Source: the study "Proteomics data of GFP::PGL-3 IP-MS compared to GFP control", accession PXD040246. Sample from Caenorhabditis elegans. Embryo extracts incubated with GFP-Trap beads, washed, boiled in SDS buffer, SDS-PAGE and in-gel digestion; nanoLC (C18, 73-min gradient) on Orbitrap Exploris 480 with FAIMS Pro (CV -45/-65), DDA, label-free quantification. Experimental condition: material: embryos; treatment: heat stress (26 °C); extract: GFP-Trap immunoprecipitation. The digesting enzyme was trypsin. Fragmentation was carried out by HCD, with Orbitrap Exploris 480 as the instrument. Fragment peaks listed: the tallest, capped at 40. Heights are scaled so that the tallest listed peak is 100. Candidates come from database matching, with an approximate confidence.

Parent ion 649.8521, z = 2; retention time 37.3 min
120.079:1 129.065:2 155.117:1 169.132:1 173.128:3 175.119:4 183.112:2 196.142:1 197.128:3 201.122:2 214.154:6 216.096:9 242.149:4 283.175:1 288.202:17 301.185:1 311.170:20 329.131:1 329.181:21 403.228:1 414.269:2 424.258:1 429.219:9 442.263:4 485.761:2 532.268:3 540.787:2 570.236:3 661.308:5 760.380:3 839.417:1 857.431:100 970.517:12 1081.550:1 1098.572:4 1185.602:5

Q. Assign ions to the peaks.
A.
mz,ion
175.119,y(1) +R
288.202,y(2) +I
403.228,y(3) +D
532.268,y(4) +E
661.308,y(5) +E
760.380,y(6) +V
857.431,y(7) +P
429.219,y(7)++
970.517,y(8) +L
485.761,y(8)++
1098.572,y(9) +Q
1185.602,y(10) +S
201.122,b(2) +IS
329.181,b(3) +Q
442.263,b(4) +L
839.417,y(7)-H2O
1081.550,y(9)-NH3
540.787,y(9)-H2O++
183.112,b(2)-H2O
311.170,b(3)-H2O
424.258,b(4)-H2O
173.128,a(2)
301.185,a(3)
414.269,a(4)
169.132,int(PV-CO)
197.128,int(PV)
214.154,int(QL-CO)
216.096,int(SQ)
242.149,int(QL)
570.236,int(PVEED)

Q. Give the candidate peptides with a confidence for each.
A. ISQLPVEEDIR
Posterior probability: 99%

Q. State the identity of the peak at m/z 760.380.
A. m/z 760.380 is y(6): the last 6 residues (VEEDIR), charge 1+.

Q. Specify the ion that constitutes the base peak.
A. The m/z 857.431 peak is y(7), meaning the last 7 residues (PVEEDIR), charge 1+.

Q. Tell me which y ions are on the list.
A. y1, y2, y3, y4, y5, y6, y7, y8, y9 and y10.